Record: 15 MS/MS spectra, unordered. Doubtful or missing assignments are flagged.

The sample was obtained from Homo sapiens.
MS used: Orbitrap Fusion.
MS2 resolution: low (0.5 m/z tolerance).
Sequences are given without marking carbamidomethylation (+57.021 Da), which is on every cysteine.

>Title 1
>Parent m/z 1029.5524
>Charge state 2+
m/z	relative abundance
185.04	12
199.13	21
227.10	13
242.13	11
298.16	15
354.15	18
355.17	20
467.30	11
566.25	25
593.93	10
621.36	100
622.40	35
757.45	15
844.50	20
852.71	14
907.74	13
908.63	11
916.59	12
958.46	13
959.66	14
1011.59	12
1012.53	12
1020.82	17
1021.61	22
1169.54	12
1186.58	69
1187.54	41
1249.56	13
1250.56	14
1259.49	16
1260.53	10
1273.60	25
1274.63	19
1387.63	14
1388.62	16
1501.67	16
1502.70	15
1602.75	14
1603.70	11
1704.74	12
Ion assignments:
621.36  y(5)
757.45  y(6)
844.50  y(7)
958.46  y(8)
1186.58  y(10)
593.93  y(10)++
1273.60  y(11)
1387.63  y(12)
1501.67  y(13)
1602.75  y(14)
852.71  y(15)++
916.59  y(16)++
227.10  b(2)
355.17  b(3)
1169.54  y(10)-NH3
199.13  a(2)
1020.82  p-H2O++
622.40  y(5) 13C
1187.54  y(10) 13C
1274.63  y(11) 13C
1502.70  y(13) 13C
1603.70  y(14) 13C
Possible peptides: {"LLQTTNNSPMNSK[+8.0142]PQQIK[+8.0142]": "almost certain, 99%"}

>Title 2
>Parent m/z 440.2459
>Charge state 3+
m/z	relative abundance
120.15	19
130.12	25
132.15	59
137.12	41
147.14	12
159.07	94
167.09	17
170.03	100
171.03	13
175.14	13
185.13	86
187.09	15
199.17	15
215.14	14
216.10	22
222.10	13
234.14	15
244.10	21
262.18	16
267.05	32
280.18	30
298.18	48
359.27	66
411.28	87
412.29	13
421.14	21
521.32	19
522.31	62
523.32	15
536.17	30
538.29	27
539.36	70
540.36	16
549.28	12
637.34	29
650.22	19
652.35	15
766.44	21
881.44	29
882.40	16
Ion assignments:
185.13  y(1)
298.18  y(2)
411.28  y(3)
539.36  y(4)
652.35  y(5)
766.44  y(6)
881.44  y(7)
167.09  y(1)-H2O
280.18  y(2)-H2O
521.32  y(4)-H2O
522.31  y(4)-NH3
421.14  b(3)-NH3
536.17  b(4)-NH3
650.22  b(5)-NH3
159.07  immonium W
412.29  y(3) 13C
523.32  y(4)-NH3 13C
540.36  y(4) 13C
882.40  y(7) 13C
Possible peptides: {"WDK[+8.0142]DNLQILR[+10.0083]": "almost certain, 99%"}

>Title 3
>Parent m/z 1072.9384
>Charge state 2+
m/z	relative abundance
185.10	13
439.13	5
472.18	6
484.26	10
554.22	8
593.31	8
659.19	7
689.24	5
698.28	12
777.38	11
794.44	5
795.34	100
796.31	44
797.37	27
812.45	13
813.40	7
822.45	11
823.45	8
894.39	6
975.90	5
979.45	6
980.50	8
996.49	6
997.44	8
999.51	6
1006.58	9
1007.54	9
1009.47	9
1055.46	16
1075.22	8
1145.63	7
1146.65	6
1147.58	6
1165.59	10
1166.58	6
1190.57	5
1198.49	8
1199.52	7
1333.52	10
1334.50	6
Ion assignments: no assignments
Possible peptides: not identified

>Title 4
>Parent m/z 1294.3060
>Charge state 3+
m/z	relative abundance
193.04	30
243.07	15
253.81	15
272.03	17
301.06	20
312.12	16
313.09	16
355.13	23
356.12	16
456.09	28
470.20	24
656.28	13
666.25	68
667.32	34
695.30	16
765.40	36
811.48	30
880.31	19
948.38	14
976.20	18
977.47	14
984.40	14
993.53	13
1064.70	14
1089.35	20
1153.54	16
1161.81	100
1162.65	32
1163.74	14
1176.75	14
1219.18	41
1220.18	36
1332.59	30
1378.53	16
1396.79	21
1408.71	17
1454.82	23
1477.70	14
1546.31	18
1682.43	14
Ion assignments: no assignments
Possible peptides: none found

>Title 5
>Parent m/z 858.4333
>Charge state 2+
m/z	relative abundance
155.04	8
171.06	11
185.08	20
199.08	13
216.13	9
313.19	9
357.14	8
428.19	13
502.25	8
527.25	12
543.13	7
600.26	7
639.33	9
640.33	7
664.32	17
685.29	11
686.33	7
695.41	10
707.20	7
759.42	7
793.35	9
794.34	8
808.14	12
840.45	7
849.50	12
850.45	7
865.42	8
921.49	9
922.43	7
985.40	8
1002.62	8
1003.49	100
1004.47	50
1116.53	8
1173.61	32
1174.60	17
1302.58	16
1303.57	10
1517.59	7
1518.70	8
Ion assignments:
185.08  y(1)
357.14  y(3)
428.19  y(4)
527.25  y(5)
664.32  y(6)
793.35  y(7)
1003.49  y(9)
502.25  y(9)++
1116.53  y(10)
1173.61  y(11)
1302.58  y(12)
1517.59  y(14)
759.42  y(14)++
808.14  y(15)++
199.08  b(2)
543.13  b(5)
600.26  b(6)
985.40  y(9)-H2O
695.41  b(7)-H2O
171.06  a(2)
685.29  a(7)
849.50  p-H2O++
1004.47  y(9) 13C
1174.60  y(11) 13C
1303.57  y(12) 13C
1518.70  y(14) 13C
Possible peptides: {"TPSQEGLPLEHVAGDR[+10.0083]": "almost certain, 99%"}

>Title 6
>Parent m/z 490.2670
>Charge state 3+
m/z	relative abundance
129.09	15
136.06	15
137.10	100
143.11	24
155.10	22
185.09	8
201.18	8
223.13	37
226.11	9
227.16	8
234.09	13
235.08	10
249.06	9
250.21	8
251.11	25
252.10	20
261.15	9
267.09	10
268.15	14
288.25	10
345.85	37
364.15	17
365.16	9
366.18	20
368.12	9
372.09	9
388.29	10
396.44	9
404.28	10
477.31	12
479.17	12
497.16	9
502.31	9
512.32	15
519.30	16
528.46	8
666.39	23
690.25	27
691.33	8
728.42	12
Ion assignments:
155.10  y(1)
268.15  y(2)
404.28  y(3)
519.30  y(4)
666.39  y(5)
288.25  b(5)++
690.25  b(6)
345.85  b(6)++
137.10  y(1)-H2O
251.11  y(2)-NH3
502.31  y(4)-NH3
691.33  b(6) 13C
Possible peptides: {"GK[+8.0142]EHDDIFDK[+8.0142]LK[+8.0142]": "almost certain, 99%"}

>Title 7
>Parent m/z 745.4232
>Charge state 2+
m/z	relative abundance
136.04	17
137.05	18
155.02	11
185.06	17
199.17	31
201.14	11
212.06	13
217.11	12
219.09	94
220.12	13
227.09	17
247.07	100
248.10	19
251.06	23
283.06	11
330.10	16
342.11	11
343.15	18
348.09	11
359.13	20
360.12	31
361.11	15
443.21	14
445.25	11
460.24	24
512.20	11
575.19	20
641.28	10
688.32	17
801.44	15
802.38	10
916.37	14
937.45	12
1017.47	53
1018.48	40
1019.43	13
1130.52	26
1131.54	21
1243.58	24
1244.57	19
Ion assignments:
155.02  y(1)
212.06  y(2)
359.13  y(3)
460.24  y(4)
575.19  y(5)
688.32  y(6)
801.44  y(7)
916.37  y(8)
1017.47  y(9)
1130.52  y(10)
1243.58  y(11)
247.07  b(2)
360.12  b(3)
137.05  y(1)-H2O
443.21  y(4)-NH3
343.15  b(3)-NH3
219.09  a(2)
445.25  a(4)
342.11  b(3)-H2O or y(3)-NH3
1018.48  y(9) 13C
1244.57  y(11) 13C
Possible peptides: {"FVLITDILDTFGK[+8.0142]": "almost certain, 99%"}

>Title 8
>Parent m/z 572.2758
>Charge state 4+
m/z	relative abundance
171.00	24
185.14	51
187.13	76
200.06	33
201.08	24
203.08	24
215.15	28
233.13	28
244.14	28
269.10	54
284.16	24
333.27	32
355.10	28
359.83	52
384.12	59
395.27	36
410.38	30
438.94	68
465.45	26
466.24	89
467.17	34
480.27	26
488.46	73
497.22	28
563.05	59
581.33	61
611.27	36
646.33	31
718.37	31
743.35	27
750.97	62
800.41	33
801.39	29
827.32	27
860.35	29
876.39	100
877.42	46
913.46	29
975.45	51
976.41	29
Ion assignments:
185.14  y(1)
395.27  y(3)
466.24  y(4)
581.33  y(5)
718.37  y(6)
359.83  y(6)++
410.38  y(7)++
876.39  y(8)
975.45  y(9)
488.46  y(9)++
269.10  b(2)
384.12  b(3)
497.22  b(4)
611.27  b(5)
827.32  b(7)
467.17  y(4) 13C
877.42  y(8) 13C
976.41  y(9) 13C
Possible peptides: {"MHDLNTDQENLVGTHDAPIR[+10.0083]": "almost certain, 99%"}

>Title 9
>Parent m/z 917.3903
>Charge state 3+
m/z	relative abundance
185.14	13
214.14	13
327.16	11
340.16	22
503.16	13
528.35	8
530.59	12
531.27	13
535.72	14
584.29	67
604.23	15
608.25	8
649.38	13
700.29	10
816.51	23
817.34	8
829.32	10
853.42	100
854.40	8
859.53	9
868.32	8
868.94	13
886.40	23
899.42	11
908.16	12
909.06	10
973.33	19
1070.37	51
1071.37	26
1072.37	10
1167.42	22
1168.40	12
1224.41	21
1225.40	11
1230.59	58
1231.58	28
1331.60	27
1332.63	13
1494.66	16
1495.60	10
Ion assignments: no assignments
Possible peptides: not identified

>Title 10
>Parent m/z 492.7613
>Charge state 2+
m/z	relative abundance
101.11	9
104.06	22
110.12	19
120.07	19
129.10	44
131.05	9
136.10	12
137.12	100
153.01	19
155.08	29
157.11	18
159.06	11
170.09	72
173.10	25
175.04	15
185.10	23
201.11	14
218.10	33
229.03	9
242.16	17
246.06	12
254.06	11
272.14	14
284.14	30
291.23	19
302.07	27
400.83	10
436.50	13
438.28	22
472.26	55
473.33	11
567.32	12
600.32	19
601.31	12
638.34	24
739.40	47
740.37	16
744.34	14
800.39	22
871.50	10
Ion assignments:
155.08  y(1)
291.23  y(2)
438.28  y(3)
567.32  y(4)
284.14  y(4)++
638.34  y(5)
739.40  y(6)
246.06  b(2)
137.12  y(1)-H2O
229.03  b(2)-NH3
218.10  a(2)
104.06  immonium M
120.07  immonium F
740.37  y(6) 13C
Possible peptides: {"NMTAEFK[+8.0142]K[+8.0142]": "almost certain, 99%"}

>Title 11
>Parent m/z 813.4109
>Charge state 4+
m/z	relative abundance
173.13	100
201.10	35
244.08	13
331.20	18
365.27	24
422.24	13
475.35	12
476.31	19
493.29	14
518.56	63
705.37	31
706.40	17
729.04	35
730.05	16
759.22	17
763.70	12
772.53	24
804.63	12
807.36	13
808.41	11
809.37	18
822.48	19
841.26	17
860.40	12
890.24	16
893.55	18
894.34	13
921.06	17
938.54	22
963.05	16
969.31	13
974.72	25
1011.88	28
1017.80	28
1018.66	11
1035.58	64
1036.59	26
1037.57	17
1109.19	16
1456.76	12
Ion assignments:
365.27  y(3)
493.29  y(4)
705.37  y(6)
938.54  y(8)
1035.58  y(9)
518.56  y(9)++
1456.76  y(13)
729.04  y(13)++
772.53  y(14)++
841.26  y(15)++
921.06  y(16)++
893.55  y(23)+++
974.72  y(25)+++
1017.80  y(26)+++
201.10  b(2)
963.05  b(25)+++
475.35  y(4)-H2O
476.31  y(4)-NH3
173.13  a(2)
706.40  y(6) 13C
1036.59  y(9) 13C
Possible peptides: {"SLENETLNK[+8.0142]EEDCHSPTSK[+8.0142]PPK[+8.0142]PDQPLK[+8.0142]": "almost certain, 99%"}

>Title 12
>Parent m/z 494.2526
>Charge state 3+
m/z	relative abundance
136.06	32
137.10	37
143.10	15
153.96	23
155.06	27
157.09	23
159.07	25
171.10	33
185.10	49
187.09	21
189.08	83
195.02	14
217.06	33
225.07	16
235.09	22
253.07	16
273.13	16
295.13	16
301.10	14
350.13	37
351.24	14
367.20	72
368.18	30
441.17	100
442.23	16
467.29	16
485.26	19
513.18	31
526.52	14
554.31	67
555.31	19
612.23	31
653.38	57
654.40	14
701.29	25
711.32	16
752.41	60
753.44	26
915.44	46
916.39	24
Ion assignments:
185.10  y(1)
157.09  y(2)++
441.17  y(4)
554.31  y(5)
653.38  y(6)
752.41  y(7)
915.44  y(8)
217.06  b(2)
295.13  y(2)-H2O
367.20  y(3)-NH3
189.08  a(2)
136.06  immonium Y
442.23  y(4) 13C
555.31  y(5) 13C
654.40  y(6) 13C
753.44  y(7) 13C
916.39  y(8) 13C
Possible peptides: {"SEPDHYVVIGAQR[+10.0083]": "almost certain, 99%"}

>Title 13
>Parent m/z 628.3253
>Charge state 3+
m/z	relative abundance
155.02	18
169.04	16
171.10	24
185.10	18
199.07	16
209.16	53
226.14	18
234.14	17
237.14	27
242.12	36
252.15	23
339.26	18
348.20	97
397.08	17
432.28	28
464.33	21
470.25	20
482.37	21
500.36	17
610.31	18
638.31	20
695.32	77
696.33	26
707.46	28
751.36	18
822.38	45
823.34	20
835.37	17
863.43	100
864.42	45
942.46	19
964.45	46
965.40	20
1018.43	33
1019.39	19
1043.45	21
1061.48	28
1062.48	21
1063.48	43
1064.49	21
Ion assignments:
185.10  y(1)
470.25  y(4)
695.32  y(6)
348.20  y(6)++
863.43  y(8)
432.28  y(8)++
964.45  y(9)
1061.48  y(10)
638.31  b(6)
751.36  b(7)
822.38  b(8)
707.46  b(14)++
696.33  y(6) 13C
823.34  b(8) 13C
864.42  y(8) 13C
965.40  y(9) 13C
1062.48  y(10) 13C
Possible peptides: {"SDK[+8.0142]SPDLAPTPAPQSTPR[+10.0083]": "almost certain, 99%"}

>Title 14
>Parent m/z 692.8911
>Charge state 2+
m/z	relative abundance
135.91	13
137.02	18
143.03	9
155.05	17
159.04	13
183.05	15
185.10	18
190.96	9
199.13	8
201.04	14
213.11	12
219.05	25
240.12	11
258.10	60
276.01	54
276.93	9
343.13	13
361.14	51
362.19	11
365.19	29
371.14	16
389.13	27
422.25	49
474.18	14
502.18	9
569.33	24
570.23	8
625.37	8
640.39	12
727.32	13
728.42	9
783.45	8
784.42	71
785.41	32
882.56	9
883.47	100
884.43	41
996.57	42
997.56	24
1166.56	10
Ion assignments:
155.05  y(1)
365.19  y(3)
422.25  y(4)
569.33  y(5)
640.39  y(6)
784.42  y(8)
883.47  y(9)
996.57  y(10)
1166.56  y(12)
219.05  b(2)
276.01  b(3)
389.13  b(4)
502.18  b(5)
137.02  y(1)-H2O
201.04  b(2)-H2O
258.10  b(3)-H2O
371.14  b(4)-H2O
190.96  a(2)
361.14  a(4)
474.18  a(5)
727.32  y(7) or b(8)-H2O
570.23  y(5) 13C
785.41  y(8) 13C
884.43  y(9) 13C
997.56  y(10) 13C
Possible peptides: {"MSGLIVGSAFGPIK[+8.0142]": "almost certain, 99%"}

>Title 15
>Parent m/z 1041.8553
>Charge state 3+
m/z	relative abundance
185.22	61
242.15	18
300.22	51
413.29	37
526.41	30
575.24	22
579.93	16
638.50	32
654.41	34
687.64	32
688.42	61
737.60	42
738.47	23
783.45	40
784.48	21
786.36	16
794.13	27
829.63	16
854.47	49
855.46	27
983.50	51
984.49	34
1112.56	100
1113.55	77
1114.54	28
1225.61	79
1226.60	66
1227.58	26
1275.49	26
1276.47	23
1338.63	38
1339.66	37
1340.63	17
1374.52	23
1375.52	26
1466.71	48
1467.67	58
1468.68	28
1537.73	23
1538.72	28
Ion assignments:
185.22  y(1)
300.22  y(2)
413.29  y(3)
526.41  y(4)
654.41  y(5)
783.45  y(6)
854.47  y(7)
983.50  y(8)
1112.56  y(9)
1225.61  y(10)
1338.63  y(11)
1466.71  y(13)
1537.73  y(14)
575.24  b(5)
688.42  b(6)
638.50  b(13)++
1374.52  b(14)
737.60  b(15)++
794.13  b(16)++
829.63  b(17)++
1275.49  b(13) or y(25)++
784.48  y(6) 13C
855.46  y(7) 13C
984.49  y(8) 13C
1113.55  y(9) 13C
1226.60  y(10) 13C
1339.66  y(11) 13C
Possible peptides: {"SQDDEIGDGTTGVVVLAGALLEEAEQLLDR[+10.0083]": "almost certain, 99%"}